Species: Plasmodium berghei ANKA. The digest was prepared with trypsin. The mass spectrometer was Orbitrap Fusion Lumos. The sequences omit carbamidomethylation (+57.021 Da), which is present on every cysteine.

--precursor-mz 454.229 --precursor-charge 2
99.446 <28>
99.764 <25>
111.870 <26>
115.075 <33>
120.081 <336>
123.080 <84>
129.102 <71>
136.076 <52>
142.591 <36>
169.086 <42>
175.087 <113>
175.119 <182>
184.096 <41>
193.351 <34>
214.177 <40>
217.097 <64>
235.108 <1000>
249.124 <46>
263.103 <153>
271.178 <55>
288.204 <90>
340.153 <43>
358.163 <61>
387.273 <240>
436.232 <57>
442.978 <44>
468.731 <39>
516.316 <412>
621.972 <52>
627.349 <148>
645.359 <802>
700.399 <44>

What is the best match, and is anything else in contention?
DFEEVIR
Reliability: 99%

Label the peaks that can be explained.
235.108 [a2], 645.359 [y5], 516.316 [y4], 120.081 [imm F], 387.273 [y3], 175.119 [y1], 263.103 [b2], 627.349 [y5-H2O], 288.204 [y2], 358.163 [int(EEV)], 271.178 [y2-NH3], 340.153 [int(EEV-H2O)]

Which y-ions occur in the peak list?
y1, y2, y3, y4 and y5.

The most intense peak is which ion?
The signal at m/z 235.108 corresponds to a2, namely the first 2 residues (DF), charge 1+, minus CO.